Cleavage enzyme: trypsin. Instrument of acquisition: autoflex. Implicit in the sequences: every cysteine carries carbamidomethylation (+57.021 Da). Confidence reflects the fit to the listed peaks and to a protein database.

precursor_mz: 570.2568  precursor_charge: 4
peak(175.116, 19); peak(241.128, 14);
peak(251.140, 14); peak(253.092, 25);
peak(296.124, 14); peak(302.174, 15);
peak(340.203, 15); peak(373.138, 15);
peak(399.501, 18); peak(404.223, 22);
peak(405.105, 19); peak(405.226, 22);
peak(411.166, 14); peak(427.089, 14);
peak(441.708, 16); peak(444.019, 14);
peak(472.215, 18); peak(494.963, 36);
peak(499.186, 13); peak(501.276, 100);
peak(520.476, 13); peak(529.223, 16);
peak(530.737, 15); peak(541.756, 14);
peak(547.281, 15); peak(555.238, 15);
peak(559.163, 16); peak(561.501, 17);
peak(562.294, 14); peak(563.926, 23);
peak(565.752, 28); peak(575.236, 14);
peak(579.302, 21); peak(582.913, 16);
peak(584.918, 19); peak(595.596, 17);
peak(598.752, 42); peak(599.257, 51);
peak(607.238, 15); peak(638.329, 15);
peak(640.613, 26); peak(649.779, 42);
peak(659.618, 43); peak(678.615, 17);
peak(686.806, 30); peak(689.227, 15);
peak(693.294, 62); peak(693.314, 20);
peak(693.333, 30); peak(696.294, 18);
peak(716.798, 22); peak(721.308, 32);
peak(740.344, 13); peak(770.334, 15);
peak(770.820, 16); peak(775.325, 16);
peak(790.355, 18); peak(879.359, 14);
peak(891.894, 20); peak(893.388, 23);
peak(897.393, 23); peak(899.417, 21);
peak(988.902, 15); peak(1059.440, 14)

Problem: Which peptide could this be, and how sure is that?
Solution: SLTGHDQELTHCCTHPTQR (confidence 99%)

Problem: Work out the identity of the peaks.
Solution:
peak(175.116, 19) y1; peak(241.128, 14) unassigned;
peak(251.140, 14) y4++; peak(253.092, 25) unassigned;
peak(296.124, 14) unassigned; peak(302.174, 15) b3;
peak(340.203, 15) unassigned; peak(373.138, 15) unassigned;
peak(399.501, 18) y9+++; peak(404.223, 22) y3;
peak(405.105, 19) unassigned; peak(405.226, 22) unassigned;
peak(411.166, 14) unassigned; peak(427.089, 14) unassigned;
peak(441.708, 16) unassigned; peak(444.019, 14) unassigned;
peak(472.215, 18) unassigned; peak(494.963, 36) y16++++;
peak(499.186, 13) unassigned; peak(501.276, 100) y4;
peak(520.476, 13) unassigned; peak(529.223, 16) unassigned;
peak(530.737, 15) unassigned; peak(541.756, 14) b10++;
peak(547.281, 15) unassigned; peak(555.238, 15) unassigned;
peak(559.163, 16) unassigned; peak(561.501, 17) unassigned;
peak(562.294, 14) unassigned; peak(563.926, 23) unassigned;
peak(565.752, 28) precursor-H2O++++; peak(575.236, 14) unassigned;
peak(579.302, 21) unassigned; peak(582.913, 16) unassigned;
peak(584.918, 19) unassigned; peak(595.596, 17) unassigned;
peak(598.752, 42) y9++; peak(599.257, 51) y9++ iso1;
peak(607.238, 15) unassigned; peak(638.329, 15) y5;
peak(640.613, 26) y15+++; peak(649.779, 42) unassigned;
peak(659.618, 43) y16+++; peak(678.615, 17) unassigned;
peak(686.806, 30) unassigned; peak(689.227, 15) unassigned;
peak(693.294, 62) y17+++; peak(693.314, 20) unassigned;
peak(693.333, 30) unassigned; peak(696.294, 18) unassigned;
peak(716.798, 22) unassigned; peak(721.308, 32) b7-H2O;
peak(740.344, 13) unassigned; peak(770.334, 15) b13++;
peak(770.820, 16) unassigned; peak(775.325, 16) unassigned;
peak(790.355, 18) unassigned; peak(879.359, 14) unassigned;
peak(891.894, 20) y14++; peak(893.388, 23) unassigned;
peak(897.393, 23) unassigned; peak(899.417, 21) y7;
peak(988.902, 15) y16++; peak(1059.440, 14) y8